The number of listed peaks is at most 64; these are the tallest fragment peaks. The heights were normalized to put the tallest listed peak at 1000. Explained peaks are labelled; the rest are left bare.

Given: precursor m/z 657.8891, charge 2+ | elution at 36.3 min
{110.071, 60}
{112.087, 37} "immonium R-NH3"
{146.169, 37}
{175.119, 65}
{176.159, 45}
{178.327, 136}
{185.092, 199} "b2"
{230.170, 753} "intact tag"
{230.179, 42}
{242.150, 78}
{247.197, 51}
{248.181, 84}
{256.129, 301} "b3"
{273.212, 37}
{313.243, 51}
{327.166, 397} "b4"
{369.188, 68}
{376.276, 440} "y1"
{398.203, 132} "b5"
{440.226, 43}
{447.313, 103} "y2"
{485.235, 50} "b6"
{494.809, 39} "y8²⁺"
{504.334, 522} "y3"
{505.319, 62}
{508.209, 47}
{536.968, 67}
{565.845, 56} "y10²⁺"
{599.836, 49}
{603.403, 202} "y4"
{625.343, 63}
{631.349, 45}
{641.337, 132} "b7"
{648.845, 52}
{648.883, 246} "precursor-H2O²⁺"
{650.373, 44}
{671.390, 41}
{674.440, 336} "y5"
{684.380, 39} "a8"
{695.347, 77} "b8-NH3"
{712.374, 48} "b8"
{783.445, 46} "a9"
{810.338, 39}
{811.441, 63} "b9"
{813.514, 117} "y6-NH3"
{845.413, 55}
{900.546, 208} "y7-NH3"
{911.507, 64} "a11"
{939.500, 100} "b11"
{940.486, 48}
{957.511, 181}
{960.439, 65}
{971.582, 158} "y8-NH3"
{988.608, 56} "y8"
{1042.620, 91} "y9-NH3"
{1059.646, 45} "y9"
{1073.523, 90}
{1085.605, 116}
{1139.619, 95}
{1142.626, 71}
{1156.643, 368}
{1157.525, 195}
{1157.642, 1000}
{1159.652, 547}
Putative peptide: [Acetyl]-AAAAASRAVGAK[TMT6plex] (confidence 99%)
Modifications: acetylation on the N-terminus and a TMT 6/10/11-plex tag on K12
Formula: C53[13C]4H100N17[15N]O17
Mass error: +1.4 ppm
Species: Mus musculus
Precursor neutral mass: 1313.764 Da

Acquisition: The sample was taken from Mus musculus. The protease here was trypsin. MS instrument: Orbitrap Fusion Lumos.